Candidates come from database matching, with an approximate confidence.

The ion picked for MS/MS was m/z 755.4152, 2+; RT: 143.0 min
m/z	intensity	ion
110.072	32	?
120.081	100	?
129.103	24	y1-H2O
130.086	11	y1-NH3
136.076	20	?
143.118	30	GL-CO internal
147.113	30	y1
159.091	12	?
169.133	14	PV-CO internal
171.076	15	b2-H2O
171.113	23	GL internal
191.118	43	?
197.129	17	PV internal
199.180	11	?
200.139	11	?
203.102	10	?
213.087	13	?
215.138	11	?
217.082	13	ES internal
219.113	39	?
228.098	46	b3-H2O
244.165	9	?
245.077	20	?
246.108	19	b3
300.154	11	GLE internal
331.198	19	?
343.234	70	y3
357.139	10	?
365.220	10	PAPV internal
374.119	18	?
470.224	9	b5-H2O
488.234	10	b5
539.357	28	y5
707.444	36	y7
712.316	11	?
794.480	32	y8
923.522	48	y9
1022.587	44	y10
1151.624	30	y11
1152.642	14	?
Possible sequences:
  STGLEVESPAPVPVK	secure, 99%
Mods: none
Intensity explained: 59%
Cleavages seen: 9 of 14
From protein: Serine/threonine-protein phosphatase 1 regulatory subunit 10 isoform X1 (ppp1r10, A0AC58HX97)
Residues: 199-213
Neutral mass: 1508.816 Da
Stretches of unproven order: S1-G3, P9-A10, P11-V12, P13-V14

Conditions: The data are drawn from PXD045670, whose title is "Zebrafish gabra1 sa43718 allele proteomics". Sampled organism(s): Danio rerio. TCA precipitation, PreOmics iST tryptic digestion, C18 nanoLC (180 min gradient), Q Exactive Plus DDA top10 positive mode, label-free spectral counts. Experimental condition: material: whole brain homogenate. Peptides were produced with trypsin as the protease.